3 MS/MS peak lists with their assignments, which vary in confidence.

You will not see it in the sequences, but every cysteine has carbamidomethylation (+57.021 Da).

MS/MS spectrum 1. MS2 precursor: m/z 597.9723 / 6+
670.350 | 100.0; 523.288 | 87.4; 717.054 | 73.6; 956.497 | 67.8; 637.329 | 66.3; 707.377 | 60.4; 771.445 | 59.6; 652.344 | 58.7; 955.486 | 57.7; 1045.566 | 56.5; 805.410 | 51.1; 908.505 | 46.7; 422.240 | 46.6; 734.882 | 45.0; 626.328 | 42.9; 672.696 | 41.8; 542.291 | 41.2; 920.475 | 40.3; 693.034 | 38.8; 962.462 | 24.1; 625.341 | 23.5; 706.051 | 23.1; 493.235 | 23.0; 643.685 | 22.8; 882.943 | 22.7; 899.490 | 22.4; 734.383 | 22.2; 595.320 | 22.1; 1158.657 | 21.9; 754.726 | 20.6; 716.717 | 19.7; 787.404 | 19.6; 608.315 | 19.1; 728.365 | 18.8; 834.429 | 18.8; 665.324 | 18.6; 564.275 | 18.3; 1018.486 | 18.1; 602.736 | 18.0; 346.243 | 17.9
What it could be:
  TPPAGVFYQGWSATPIANGSLGHDIHHPRGDAKK [highly likely]
Modifications: none
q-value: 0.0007
Observed mass: 3581.790 Da
Annotation:
670.350 | 100.0 [b7+]; 523.288 | 87.4 [b6+]; 717.054 | 73.6 [?]; 956.497 | 67.8 [?]; 637.329 | 66.3 [y18+++]; 707.377 | 60.4 [y20+++]; 771.445 | 59.6 [y7+]; 652.344 | 58.7 [b7-H2O+]; 955.486 | 57.7 [y18++]; 1045.566 | 56.5 [y9+]; 805.410 | 51.1 [?]; 908.505 | 46.7 [y8+]; 422.240 | 46.6 [int. PPAGV]; 734.882 | 45.0 [?]; 626.328 | 42.9 [?]; 672.696 | 41.8 [?]; 542.291 | 41.2 [?]; 920.475 | 40.3 [?]; 693.034 | 38.8 [?]; 962.462 | 24.1 [?]; 625.341 | 23.5 [int. PRGDAK]; 706.051 | 23.1 [?]; 493.235 | 23.0 [?]; 643.685 | 22.8 [?]; 882.943 | 22.7 [?]; 899.490 | 22.4 [?]; 734.383 | 22.2 [y13++]; 595.320 | 22.1 [?]; 1158.657 | 21.9 [y10+]; 754.726 | 20.6 [?]; 716.717 | 19.7 [?]; 787.404 | 19.6 [?]; 608.315 | 19.1 [?]; 728.365 | 18.8 [?]; 834.429 | 18.8 [y15++]; 665.324 | 18.6 [?]; 564.275 | 18.3 [?]; 1018.486 | 18.1 [b10+]; 602.736 | 18.0 [?]; 346.243 | 17.9 [y3+]

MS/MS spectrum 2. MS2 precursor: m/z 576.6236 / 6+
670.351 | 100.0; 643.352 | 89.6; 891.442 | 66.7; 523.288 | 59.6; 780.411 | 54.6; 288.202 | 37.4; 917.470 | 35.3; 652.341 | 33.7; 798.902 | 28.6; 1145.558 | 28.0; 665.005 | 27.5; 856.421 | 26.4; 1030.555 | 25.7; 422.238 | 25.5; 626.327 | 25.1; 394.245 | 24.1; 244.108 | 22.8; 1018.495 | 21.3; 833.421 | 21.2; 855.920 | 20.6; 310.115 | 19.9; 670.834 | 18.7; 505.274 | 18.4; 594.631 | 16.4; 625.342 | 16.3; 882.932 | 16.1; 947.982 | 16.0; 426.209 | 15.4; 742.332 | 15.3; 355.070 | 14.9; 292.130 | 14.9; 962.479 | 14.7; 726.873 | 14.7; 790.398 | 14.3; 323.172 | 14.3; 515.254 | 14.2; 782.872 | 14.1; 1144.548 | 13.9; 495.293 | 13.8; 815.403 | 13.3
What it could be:
  TPPAGVFYQGWSATPIANGSLGHDIHHPRGDAK [highly likely]
Modifications: none
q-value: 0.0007
Observed mass: 3453.698 Da
Annotation:
670.351 | 100.0 [b7+]; 643.352 | 89.6 [y6+]; 891.442 | 66.7 [y17++]; 523.288 | 59.6 [b6+]; 780.411 | 54.6 [y7+]; 288.202 | 37.4 [?]; 917.470 | 35.3 [y8+]; 652.341 | 33.7 [b7-H2O+]; 798.902 | 28.6 [y15++]; 1145.558 | 28.0 [?]; 665.005 | 27.5 [?]; 856.421 | 26.4 [y16++ iso1]; 1030.555 | 25.7 [y9+]; 422.238 | 25.5 [int. PPAGV]; 626.327 | 25.1 [y6-NH3+]; 394.245 | 24.1 [?]; 244.108 | 22.8 [int. GW]; 1018.495 | 21.3 [b10+]; 833.421 | 21.2 [b8+]; 855.920 | 20.6 [y16++]; 310.115 | 19.9 [int. GHD]; 670.834 | 18.7 [?]; 505.274 | 18.4 [b6-H2O+]; 594.631 | 16.4 [y17+++]; 625.342 | 16.3 [y6-H2O+]; 882.932 | 16.1 [y17-NH3++]; 947.982 | 16.0 [y18++]; 426.209 | 15.4 [int. PRGD]; 742.332 | 15.3 [?]; 355.070 | 14.9 [?]; 292.130 | 14.9 [int. YQ]; 962.479 | 14.7 [?]; 726.873 | 14.7 [y13++]; 790.398 | 14.3 [y15-NH3++]; 323.172 | 14.3 [int. PPAG]; 515.254 | 14.2 [?]; 782.872 | 14.1 [?]; 1144.548 | 13.9 [?]; 495.293 | 13.8 [a6+]; 815.403 | 13.3 [b8-H2O+]

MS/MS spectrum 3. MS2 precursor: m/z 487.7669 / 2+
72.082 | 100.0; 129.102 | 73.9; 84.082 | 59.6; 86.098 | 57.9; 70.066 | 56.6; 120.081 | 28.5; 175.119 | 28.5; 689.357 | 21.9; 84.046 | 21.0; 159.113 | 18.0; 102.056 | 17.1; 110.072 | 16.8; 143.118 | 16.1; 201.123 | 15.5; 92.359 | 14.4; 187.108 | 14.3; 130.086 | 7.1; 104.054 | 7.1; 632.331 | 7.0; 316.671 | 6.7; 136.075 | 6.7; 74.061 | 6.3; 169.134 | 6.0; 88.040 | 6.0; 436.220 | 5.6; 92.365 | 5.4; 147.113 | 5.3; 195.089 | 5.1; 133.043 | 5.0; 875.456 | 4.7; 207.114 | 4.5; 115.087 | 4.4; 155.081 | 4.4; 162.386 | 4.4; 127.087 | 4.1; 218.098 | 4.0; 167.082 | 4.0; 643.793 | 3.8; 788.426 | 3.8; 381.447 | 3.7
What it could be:
  VSVEDARAK [more likely than not]
Observed mass: 973.519 Da
Annotation:
72.082 | 100.0 [immonium V]; 129.102 | 73.9 [y1-H2O+]; 84.082 | 59.6 [immonium K-NH3]; 86.098 | 57.9 [?]; 70.066 | 56.6 [?]; 120.081 | 28.5 [?]; 175.119 | 28.5 [?]; 689.357 | 21.9 [y6+]; 84.046 | 21.0 [immonium E-H2O]; 159.113 | 18.0 [a2+]; 102.056 | 17.1 [immonium E]; 110.072 | 16.8 [?]; 143.118 | 16.1 [?]; 201.123 | 15.5 [y2-NH3+]; 92.359 | 14.4 [?]; 187.108 | 14.3 [b2+]; 130.086 | 7.1 [y1-NH3+]; 104.054 | 7.1 [?]; 632.331 | 7.0 [?]; 316.671 | 6.7 [?]; 136.075 | 6.7 [?]; 74.061 | 6.3 [?]; 169.134 | 6.0 [?]; 88.040 | 6.0 [immonium D]; 436.220 | 5.6 [?]; 92.365 | 5.4 [?]; 147.113 | 5.3 [y1+]; 195.089 | 5.1 [?]; 133.043 | 5.0 [?]; 875.456 | 4.7 [y8+]; 207.114 | 4.5 [?]; 115.087 | 4.4 [?]; 155.081 | 4.4 [?]; 162.386 | 4.4 [?]; 127.087 | 4.1 [?]; 218.098 | 4.0 [?]; 167.082 | 4.0 [?]; 643.793 | 3.8 [?]; 788.426 | 3.8 [y7+]; 381.447 | 3.7 [?]

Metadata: The digesting enzyme was trypsin. MS instrument: Q Exactive | fragmentation: HCD.